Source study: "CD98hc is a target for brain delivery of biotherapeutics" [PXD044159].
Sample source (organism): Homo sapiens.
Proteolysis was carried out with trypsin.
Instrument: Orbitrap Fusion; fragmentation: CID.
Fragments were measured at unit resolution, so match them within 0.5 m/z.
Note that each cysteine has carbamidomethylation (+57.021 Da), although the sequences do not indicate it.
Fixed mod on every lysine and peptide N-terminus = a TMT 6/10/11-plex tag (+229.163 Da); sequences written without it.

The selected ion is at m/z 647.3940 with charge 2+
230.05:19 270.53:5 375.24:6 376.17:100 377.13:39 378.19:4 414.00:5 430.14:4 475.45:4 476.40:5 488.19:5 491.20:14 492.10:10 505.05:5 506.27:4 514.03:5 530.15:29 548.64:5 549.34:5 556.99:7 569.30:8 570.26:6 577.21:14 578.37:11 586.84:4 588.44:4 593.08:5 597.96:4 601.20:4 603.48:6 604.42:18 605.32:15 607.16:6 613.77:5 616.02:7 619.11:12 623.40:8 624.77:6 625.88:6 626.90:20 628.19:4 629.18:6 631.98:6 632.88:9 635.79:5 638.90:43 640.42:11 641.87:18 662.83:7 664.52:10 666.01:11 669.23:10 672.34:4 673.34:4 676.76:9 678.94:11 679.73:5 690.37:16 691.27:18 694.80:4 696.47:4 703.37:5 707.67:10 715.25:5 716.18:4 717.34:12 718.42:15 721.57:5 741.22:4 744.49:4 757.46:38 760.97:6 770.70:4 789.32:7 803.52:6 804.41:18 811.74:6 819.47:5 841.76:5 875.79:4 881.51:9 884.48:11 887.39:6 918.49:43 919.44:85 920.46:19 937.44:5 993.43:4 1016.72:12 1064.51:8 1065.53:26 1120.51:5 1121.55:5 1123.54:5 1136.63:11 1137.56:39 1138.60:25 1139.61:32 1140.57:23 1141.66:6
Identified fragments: 376.17 -> y(1), 491.20 -> y(2), 549.34 -> a(3), 577.21 -> b(3), 604.42 -> y(3), 672.34 -> b(4)-H2O, 690.37 -> b(4), 717.34 -> y(4), 803.52 -> b(5), 918.49 -> b(6)
Peptide candidates:
1. PSYLIDK (tentative, 60%)
Observed mass: 1292.773 Da